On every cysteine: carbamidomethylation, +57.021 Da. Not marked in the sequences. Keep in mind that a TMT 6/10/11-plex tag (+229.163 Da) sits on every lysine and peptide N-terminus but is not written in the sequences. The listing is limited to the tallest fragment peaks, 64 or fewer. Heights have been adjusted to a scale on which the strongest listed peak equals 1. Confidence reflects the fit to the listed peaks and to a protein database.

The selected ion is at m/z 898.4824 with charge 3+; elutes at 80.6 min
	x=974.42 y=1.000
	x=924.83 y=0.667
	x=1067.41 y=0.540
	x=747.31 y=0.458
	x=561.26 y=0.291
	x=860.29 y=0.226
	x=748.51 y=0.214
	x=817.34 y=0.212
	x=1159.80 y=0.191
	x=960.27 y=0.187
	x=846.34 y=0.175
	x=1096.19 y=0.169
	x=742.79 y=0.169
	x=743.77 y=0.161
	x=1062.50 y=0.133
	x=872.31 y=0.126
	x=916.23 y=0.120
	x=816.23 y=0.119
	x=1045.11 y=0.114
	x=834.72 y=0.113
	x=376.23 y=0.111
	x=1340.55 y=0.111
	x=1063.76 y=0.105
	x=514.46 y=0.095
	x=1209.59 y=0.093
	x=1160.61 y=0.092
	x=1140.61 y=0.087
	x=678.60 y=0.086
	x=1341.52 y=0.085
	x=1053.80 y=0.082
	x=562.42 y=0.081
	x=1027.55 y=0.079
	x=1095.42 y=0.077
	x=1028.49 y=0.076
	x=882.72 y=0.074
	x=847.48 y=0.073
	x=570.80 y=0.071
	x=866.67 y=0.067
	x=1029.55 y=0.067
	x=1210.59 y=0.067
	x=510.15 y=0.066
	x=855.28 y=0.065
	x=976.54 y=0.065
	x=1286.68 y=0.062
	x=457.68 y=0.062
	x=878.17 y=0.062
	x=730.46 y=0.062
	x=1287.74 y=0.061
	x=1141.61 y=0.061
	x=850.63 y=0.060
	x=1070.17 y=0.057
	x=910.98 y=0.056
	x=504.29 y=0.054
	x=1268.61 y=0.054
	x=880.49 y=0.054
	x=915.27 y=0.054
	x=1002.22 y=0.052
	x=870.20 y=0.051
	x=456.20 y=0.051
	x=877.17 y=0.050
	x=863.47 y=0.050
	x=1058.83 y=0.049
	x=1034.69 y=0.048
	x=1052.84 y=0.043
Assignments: 376.23 is y1 +K, 504.29 is y2 +Q, 561.26 is y3 +G, 747.31 is y4 +W, 846.34 is y5 +V, 1062.50 is y7 +SE, 1209.59 is y8 +F, 457.68 is b6++, 1027.55 is b7 +L, 514.46 is b7++, 1140.61 is b8 +I, 570.80 is b8++, 678.60 is b10++ +SQ, 742.79 is b11++ +E, 816.23 is b12++ +F, 860.29 is b13++ +S, 924.83 is b14++ +E, 974.42 is b15++ +V, 1067.41 is b16++ +W, 1095.42 is b17++ +G, 1159.80 is b18++ +Q, 562.42 is y3 iso1, 748.51 is y4 iso1, 847.48 is y5 iso1, 1141.61 is b8 iso1
Peptide: RQEEAALISQEFSEVWGQK - 99%
Elemental formula: C114[13C]8H191N29[15N]2O37
Cleavages seen: 12 of 18
Neutral mass: 2692.425 Da

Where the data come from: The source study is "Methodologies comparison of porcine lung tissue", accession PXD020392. In terms of species, the sample is from Sus scrofa domesticus. Peptides were generated by digestion with trypsin. The peptide ions were fragmented by CID; the mass spectrometer was Orbitrap Fusion Lumos. MS2 resolution: low (0.5 m/z tolerance).